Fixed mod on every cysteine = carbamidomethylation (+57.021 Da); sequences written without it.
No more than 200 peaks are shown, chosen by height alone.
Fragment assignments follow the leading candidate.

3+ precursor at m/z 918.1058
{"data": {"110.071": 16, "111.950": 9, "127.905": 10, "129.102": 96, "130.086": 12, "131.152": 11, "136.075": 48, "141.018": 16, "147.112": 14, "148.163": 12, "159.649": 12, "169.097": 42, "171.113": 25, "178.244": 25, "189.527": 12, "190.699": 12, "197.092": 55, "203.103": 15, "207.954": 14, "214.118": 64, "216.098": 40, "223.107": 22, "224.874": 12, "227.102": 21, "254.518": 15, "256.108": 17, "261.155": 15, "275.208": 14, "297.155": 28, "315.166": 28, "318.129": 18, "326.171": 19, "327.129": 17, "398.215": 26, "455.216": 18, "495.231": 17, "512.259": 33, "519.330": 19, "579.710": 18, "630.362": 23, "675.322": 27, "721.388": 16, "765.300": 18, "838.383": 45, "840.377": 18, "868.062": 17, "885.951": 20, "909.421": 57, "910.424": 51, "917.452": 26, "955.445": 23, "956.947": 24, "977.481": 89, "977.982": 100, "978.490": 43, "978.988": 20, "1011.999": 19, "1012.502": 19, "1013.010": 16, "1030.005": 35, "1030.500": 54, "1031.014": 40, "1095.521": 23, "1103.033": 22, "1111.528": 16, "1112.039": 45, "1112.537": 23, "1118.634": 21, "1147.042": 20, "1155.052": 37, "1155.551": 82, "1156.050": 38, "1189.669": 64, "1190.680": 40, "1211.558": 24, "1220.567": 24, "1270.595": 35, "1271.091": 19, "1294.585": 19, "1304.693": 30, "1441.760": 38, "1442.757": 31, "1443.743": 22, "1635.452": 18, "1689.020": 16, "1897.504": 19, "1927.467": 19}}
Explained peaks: 147.112 y1 +K, 275.208 y2 +K, 519.330 y4 +PF, 1118.634 y9, 1189.669 y10 +A, 1304.693 y11 +D, 1441.760 y12 +H, 721.388 y12^2+, 1030.005 y17^2+, 1111.528 y18^2+ +Y, 1155.052 y19^2+ +S, 214.118 b2 +VN, 315.166 b3 +T, 129.102 y1-H2O, 130.086 y1-NH3, 630.362 y5-NH3, 977.481 y16-H2O^2+, 1103.033 y18-NH3^2+, 197.092 b2-NH3, 297.155 b3-H2O, 1294.585 b22-H2O^2+, 318.129 int(TES), 110.071 imm(H), 136.075 imm(Y), 977.982 y16-H2O^2+ iso1, 978.490 y16-H2O^2+ iso2, 978.988 y16-H2O^2+ iso3, 1030.500 y17^2+ iso1, 1155.551 y19^2+ iso1, 1156.050 y19^2+ iso2, 1190.680 y10 iso1, 1442.757 y12 iso1
Best match: VNTESYSW[Oxidation]AQEHDASLRDQPFKK
Confidence: 70%
Measured neutral mass: 2751.296 Da

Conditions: Sample source (organism): Prevotella intermedia ATCC 25611 = DSM 20706. The study characterises C-terminal glycosylation and signal cleavage of type IX secretion system cargo proteins in Prevotella intermedia, which carry short or long C-terminal signal domains. Membrane and outer membrane vesicle fractions were partially deglycosylated, separated by SDS-PAGE into gel segments and analysed by LC-MS/MS; culture fluid proteins below 10 kDa were analysed to locate cleavage sites. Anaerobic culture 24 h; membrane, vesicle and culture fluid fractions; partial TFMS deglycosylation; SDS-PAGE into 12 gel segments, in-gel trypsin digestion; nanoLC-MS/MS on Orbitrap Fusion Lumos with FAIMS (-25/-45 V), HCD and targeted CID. Recorded for this sample: strain: ATCC 25611; medium: brain-heart infusion and tryptic soy broth with hemin, vitamin K and cysteine; time: 24 h growth. For digestion, trypsin was used. Note that the instrument was Orbitrap Fusion Lumos.